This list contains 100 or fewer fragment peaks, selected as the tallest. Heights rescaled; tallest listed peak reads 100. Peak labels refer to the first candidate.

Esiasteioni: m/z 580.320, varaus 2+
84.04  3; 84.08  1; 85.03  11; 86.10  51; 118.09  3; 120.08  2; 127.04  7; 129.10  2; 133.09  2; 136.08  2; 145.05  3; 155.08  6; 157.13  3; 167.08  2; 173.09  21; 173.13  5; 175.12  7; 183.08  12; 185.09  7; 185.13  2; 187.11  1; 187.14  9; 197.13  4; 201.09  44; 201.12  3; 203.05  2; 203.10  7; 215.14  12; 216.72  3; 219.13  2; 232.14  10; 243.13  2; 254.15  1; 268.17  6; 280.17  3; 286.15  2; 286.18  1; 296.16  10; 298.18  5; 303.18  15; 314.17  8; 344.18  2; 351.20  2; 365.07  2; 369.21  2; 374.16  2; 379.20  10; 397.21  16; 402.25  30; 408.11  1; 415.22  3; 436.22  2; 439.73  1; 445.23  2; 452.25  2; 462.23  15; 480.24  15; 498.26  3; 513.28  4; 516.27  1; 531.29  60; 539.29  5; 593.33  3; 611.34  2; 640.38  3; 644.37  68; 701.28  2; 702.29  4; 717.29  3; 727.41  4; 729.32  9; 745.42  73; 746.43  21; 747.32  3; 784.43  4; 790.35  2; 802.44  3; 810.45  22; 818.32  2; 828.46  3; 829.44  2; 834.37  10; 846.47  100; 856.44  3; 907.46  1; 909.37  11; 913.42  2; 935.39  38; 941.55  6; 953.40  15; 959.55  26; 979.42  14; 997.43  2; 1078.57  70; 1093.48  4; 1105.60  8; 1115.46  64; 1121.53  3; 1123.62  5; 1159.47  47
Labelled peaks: y1 +R at 175.12, y2 +G at 232.14, y3 +A at 303.18, y4 +V at 402.25, y5 +E at 531.29, y6 +L at 644.37, y7 +T at 745.42, y8 +T at 846.47, y9 +L at 959.55, b2 +EA at 201.09, b3 +L at 314.17, b4 +T at 415.22, b5 +T at 516.27, y3-NH3 at 286.15, y5-H2O at 513.28, y7-H2O at 727.41, y8-H2O at 828.46, y8-NH3 at 829.44, y9-H2O at 941.55, b2-H2O at 183.08, b3-H2O at 296.16, b4-H2O at 397.21, b5-H2O at 498.26, b6-H2O at 611.34, a2 at 173.09, a3 at 286.18, internal AL-CO at 157.13, internal TT-H2O at 185.09, internal AL at 185.13, internal LT-CO at 187.14, internal LT-H2O at 197.13, internal TT at 203.10, internal LT at 215.14, internal LE at 243.13, internal TLE at 344.18, internal TTLE at 445.23, imm(E-H2O) at 84.04, imm(L/I) at 86.10
Peptide matches:
* EALTTLEVAGR (prob. 0.99)
PTMs: none
Molecular formula: C49H86N14O18
Cleavages seen: 9 of 10
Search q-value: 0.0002
Protein match: Ubiquitin-like FUBI-ribosomal protein eS30 fusion protein (FAU, P62861)
Species: Homo sapiens
Order not fixed by the main ion series: E1-A2

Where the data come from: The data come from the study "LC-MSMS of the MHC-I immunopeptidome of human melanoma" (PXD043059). Material from Homo sapiens was analysed. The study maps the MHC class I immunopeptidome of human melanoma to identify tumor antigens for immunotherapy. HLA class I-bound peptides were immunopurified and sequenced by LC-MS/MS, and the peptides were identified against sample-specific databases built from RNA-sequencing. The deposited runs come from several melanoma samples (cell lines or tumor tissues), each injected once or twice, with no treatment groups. Experimental condition: extract: MHC class I immunoprecipitated peptides. Enzyme: none (no digestion step). The instrument used was orbitrap.